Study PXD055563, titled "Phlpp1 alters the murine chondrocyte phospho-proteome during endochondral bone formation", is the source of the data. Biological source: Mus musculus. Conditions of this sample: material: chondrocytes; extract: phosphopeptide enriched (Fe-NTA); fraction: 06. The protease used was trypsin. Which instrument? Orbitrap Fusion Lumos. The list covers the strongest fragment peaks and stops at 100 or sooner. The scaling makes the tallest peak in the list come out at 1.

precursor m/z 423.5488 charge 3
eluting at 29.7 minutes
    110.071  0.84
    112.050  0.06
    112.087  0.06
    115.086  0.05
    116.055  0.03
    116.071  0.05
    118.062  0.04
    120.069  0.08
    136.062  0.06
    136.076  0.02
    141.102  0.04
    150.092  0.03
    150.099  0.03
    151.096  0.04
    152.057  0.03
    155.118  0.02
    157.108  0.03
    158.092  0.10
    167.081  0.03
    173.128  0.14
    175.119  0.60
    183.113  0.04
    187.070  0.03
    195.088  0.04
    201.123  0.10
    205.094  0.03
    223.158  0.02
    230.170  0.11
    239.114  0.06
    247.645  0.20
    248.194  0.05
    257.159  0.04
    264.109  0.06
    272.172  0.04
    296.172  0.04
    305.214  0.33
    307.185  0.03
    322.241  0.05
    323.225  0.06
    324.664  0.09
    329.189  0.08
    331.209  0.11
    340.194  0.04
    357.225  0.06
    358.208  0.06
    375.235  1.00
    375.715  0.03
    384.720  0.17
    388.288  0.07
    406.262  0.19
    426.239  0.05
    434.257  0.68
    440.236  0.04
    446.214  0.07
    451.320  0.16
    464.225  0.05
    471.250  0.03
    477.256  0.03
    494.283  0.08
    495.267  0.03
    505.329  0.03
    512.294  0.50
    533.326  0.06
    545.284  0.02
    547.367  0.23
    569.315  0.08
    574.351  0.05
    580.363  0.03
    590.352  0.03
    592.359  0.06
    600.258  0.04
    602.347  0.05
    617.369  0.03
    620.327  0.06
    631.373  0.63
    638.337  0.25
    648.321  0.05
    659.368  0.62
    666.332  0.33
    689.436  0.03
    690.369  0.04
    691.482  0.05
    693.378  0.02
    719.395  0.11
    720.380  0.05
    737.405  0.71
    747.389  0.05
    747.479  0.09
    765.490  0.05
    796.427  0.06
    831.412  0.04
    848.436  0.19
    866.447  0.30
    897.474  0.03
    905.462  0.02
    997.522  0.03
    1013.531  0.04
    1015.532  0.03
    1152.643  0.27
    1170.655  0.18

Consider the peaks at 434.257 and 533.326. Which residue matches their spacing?
It works out to 99.069, which fits valine (V) (residue mass 99.068).

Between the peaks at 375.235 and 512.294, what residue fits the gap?
Subtraction gives 137.059, which matches the residue mass of histidine (H) (137.059).

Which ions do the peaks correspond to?
375.235 [y3]; 110.071 [imm. H]; 737.405 [y7-H3PO4]; 434.257 [b1]; 659.368 [b4-H3PO4]; 175.119 [y1]; 512.294 [y4]; 305.214 [intact tag]; 638.337 [y6-H3PO4]; 247.645 [y4-H2O^2+]; 406.262 [a1]; 173.128 [TV-CO internal]; 158.092 [y1-NH3]; 201.123 [TV internal]; 494.283 [y4-H2O]; 569.315 [y5]; 357.225 [y3-H2O]; 533.326 [b2]; 112.087 [imm. R-NH3]; 796.427 [b5-H3PO4]; 239.114 [HT internal]; 358.208 [y3-NH3]; 602.347 [b3-H3PO4]; 257.159 [y2-NH3]; 195.088 [GH internal]; 183.113 [TV-H2O internal]; 157.108 [y1-H2O]; 897.474 [b6-H3PO4]; 505.329 [a2]; 495.267 [y4-NH3]

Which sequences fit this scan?
[+304.2071]-EVS[+79.9663]GHTVR
Match confidence: 0.99
Close rivals: none

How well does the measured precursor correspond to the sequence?
The error is -0.1 ppm, given a calculated m/z of 423.5488.

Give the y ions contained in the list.
y1, y3, y4 and y5.

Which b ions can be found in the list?
b1 and b2.